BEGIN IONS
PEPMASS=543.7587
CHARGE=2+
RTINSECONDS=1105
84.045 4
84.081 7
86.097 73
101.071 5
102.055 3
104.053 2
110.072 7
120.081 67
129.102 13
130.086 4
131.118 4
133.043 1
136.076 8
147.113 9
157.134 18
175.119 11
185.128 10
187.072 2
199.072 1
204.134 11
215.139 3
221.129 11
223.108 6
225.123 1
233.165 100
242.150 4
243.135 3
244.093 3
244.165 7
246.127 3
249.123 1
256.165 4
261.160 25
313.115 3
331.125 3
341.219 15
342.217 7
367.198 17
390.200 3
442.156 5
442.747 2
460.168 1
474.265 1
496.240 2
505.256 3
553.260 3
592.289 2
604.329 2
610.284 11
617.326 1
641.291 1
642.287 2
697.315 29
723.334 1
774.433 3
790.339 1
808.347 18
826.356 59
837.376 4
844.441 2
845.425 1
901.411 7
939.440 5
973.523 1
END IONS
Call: FIESGGEYGK [99%]
Mods: none; Elemental formula: C49H71N11O17; Mass error: -0.1 ppm; Cleavages seen: 9 of 9; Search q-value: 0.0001; Protein's organism: Nezara viridula; Neutral mass: 1085.503 Da
Fragment matches:
mz,ion
233.17,a2
86.10,imm(L/I)
120.08,imm(F)
826.36,y8
697.32,y7
261.16,b2
808.35,y8-H2O
367.20,y3
129.10,y1-H2O
610.28,y6
204.13,y2
147.11,y1
136.08,imm(Y)
84.08,imm(K-NH3)
939.44,y9
84.05,imm(E-H2O)
130.09,y1-NH3
331.13,internal ESGG
390.20,b3
244.09,internal GGE
215.14,internal IE-CO
553.26,y5
102.06,imm(E)
243.14,internal IE
496.24,y4
187.07,internal GE
225.12,internal IE-H2O

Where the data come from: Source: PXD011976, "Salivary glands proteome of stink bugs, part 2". Sample source (organism): Nezara viridula. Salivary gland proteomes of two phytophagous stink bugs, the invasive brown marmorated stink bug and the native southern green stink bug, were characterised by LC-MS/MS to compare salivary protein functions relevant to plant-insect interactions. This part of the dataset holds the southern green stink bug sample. Digestion enzyme: trypsin. Instrument of acquisition: Q Exactive Plus.